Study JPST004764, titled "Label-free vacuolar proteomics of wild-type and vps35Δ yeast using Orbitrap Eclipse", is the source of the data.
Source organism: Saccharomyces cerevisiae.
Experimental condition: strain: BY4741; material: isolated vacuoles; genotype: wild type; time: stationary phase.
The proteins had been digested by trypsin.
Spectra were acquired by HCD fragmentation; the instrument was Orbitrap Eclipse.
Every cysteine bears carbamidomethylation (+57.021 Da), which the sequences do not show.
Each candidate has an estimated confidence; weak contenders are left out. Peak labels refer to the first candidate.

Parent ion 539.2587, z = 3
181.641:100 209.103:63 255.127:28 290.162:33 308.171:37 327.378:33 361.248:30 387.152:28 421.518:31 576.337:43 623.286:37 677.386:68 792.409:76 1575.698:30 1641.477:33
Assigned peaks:
209.10 → b2
255.13 → b5^2
290.16 → b3-18
308.17 → b3
361.25 → y3
576.34 → y5
623.29 → b6
677.39 → y6
792.41 → y7
Best candidate: HAVSNNNSDTSQTLK
Confidence in the match: 99%
Mods: none; Formula: C64H106N22O27; Calculated mass: 1614.7598 Da; Precursor mass error: -3.4 ppm; Matched intensity: 62%; Protein: Vacuolar protein sorting-associated protein 17 (VPS17, P32913); Residues: 478-492; Measured neutral mass: 1614.754 Da